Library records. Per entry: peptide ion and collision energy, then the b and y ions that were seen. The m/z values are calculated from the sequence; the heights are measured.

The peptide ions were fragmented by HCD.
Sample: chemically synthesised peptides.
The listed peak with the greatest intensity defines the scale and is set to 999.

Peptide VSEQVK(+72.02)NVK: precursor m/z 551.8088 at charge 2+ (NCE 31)
[147.113, 345] <y1+>
[187.108, 514] <b2+>
[246.181, 161] <y2+>
[316.150, 72] <b3+>
[330.208, 66] <y5++>
[360.224, 492] <y3+>
[394.237, 123] <y6++>
[444.209, 220] <b4+>
[458.759, 23] <y7++>
[502.275, 93] <y8++>
[543.277, 146] <b5+>
[560.340, 999] <y4+>
[659.409, 688] <y5+>
[743.393, 15] <b6+>
[787.467, 616] <y6+>
[857.436, 78] <b7+>
[916.510, 599] <y7+>
[956.505, 11] <b8+>
[1003.542, 896] <y8+>

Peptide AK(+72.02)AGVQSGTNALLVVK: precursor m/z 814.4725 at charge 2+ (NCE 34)
[147.113, 216] <y1+>
[246.181, 201] <y2+>
[272.160, 999] <b2+>
[343.198, 413] <b3+>
[345.250, 118] <y3+>
[400.219, 220] <b4+>
[458.334, 227] <y4+>
[499.287, 166] <b5+>
[529.267, 87] <b11++>
[571.418, 81] <y5+>
[642.455, 50] <y6+>
[691.886, 25] <b14++>
[756.498, 61] <y7+>
[857.545, 41] <y8+>
[872.447, 33] <b9+>
[914.567, 223] <y9+>
[1001.599, 513] <y10+>
[1057.527, 669] <b11+>
[1129.658, 403] <y11+>
[1170.611, 95] <b12+>
[1228.726, 66] <y12+>
[1285.747, 383] <y13+>
[1356.785, 426] <y14+>

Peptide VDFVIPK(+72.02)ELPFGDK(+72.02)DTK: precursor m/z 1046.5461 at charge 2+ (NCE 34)
[147.113, 62] <y1+>
[215.103, 149] <b2+>
[248.160, 40] <y2+>
[362.171, 999] <b3+>
[461.239, 256] <b4+>
[563.304, 138] <y4+>
[574.324, 22] <b5+>
[678.330, 25] <y5+>
[735.352, 131] <y6+>
[759.888, 109] <y12++>
[816.430, 23] <y13++>
[882.420, 74] <y7+>
[979.473, 782] <y8+>
[1092.557, 177] <y9+>
[1221.600, 112] <y10+>
[1421.716, 35] <y11+>
[1518.769, 562] <y12+>
[1631.853, 59] <y13+>

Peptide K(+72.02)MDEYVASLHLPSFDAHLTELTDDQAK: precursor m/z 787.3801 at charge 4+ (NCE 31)
[147.113, 692] <y1+>
[218.150, 108] <y2+>
[332.164, 218] <b2+>
[339.159, 45] <y6++>
[447.191, 195] <b3+>
[461.235, 103] <y4+>
[576.233, 169] <b4+>
[576.262, 33] <y5+>
[596.620, 267] <y16+++>
[623.792, 410] <b10++>
[677.310, 179] <y6+>
[790.394, 92] <y7+>
[803.408, 437] <y22+++>
[857.753, 309] <b22+++>
[857.762, 309] <y23+++>
[894.426, 509] <y16++>
[909.402, 217] <b7+>
[919.437, 303] <y8+>
[939.119, 999] <y25+++>
[950.968, 109] <y17++>
[982.799, 497] <y26+++>
[996.434, 180] <b8+>
[1019.497, 324] <y18++>
[1020.484, 761] <y9+>
[1109.518, 96] <b9+>
[1133.568, 473] <y10+>
[1155.074, 181] <y21++>
[1787.845, 146] <y16+>

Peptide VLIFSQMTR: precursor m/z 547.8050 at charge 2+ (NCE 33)
[175.119, 178] <y1+>
[213.160, 590] <b2+>
[276.167, 33] <y2+>
[326.244, 62] <b3+>
[385.187, 16] <y6++>
[407.207, 49] <y3+>
[535.266, 86] <y4+>
[622.298, 521] <y5+>
[769.366, 999] <y6+>
[882.450, 859] <y7+>
[995.534, 107] <y8+>

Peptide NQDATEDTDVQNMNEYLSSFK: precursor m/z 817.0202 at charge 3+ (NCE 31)
[147.113, 349] <y1+>
[243.109, 546] <b2+>
[294.181, 394] <y2+>
[358.136, 369] <b3+>
[381.213, 239] <y3+>
[429.173, 467] <b4+>
[468.245, 617] <y4+>
[559.763, 83] <y9++>
[616.784, 133] <y10++>
[659.263, 80] <b6+>
[744.393, 512] <y6+>
[774.290, 198] <b7+>
[838.385, 69] <y14++>
[873.435, 119] <y7+>
[875.338, 185] <b8+>
[987.478, 673] <y8+>
[990.365, 366] <b9+>
[1118.519, 332] <y9+>
[1232.562, 999] <y10+>
[1360.620, 32] <y11+>

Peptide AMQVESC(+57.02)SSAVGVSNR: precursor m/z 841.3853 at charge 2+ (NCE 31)
[175.119, 161] <y1+>
[203.085, 394] <b2+>
[289.162, 53] <y2+>
[331.143, 999] <b3+>
[376.194, 542] <y3+>
[430.212, 295] <b4+>
[518.746, 52] <y10++>
[532.284, 737] <y5+>
[559.254, 44] <b5+>
[631.352, 401] <y6+>
[646.286, 111] <b6+>
[702.389, 244] <y7+>
[789.421, 95] <y8+>
[806.317, 28] <b7+>
[876.453, 315] <y9+>
[1036.484, 344] <y10+>
[1051.418, 28] <b10+>
[1123.516, 619] <y11+>
[1252.559, 837] <y12+>
[1306.577, 20] <b13+>
[1351.627, 478] <y13+>
[1479.686, 59] <y14+>

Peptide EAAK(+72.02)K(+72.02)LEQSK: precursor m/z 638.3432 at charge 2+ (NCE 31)
[147.113, 999] <y1+>
[201.087, 148] <b2+>
[234.145, 243] <y2+>
[272.124, 75] <b3+>
[362.203, 180] <y3+>
[402.727, 41] <y6++>
[491.246, 133] <y4+>
[502.785, 173] <y7++>
[538.303, 13] <y8++>
[565.290, 42] <b9++>
[604.330, 399] <y5+>
[672.356, 45] <b5+>
[785.440, 18] <b6+>
[804.446, 395] <y6+>
[1004.562, 155] <y7+>
[1075.599, 131] <y8+>

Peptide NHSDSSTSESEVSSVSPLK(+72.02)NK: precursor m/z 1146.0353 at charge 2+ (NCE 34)
[252.109, 999] <b2+>
[339.141, 315] <b3+>
[461.272, 567] <y3+>
[541.200, 124] <b5+>
[671.409, 627] <y5+>
[758.441, 512] <y6+>
[1031.573, 323] <y9+>
[1130.642, 164] <y10+>

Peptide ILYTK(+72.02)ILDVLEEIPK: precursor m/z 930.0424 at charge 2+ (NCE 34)
[147.113, 212] <y1+>
[227.175, 685] <b2+>
[244.166, 999] <y2+>
[357.250, 181] <y3+>
[390.239, 81] <b3+>
[486.292, 71] <y4+>
[491.286, 57] <b4+>
[615.335, 118] <y5+>
[691.403, 155] <b5+>
[728.419, 111] <y6+>
[804.487, 74] <b6+>
[827.487, 129] <y7+>
[942.514, 151] <y8+>
[1055.598, 374] <y9+>
[1168.682, 299] <y10+>
[1368.798, 82] <y11+>
[1469.846, 83] <y12+>
[1632.909, 37] <y13+>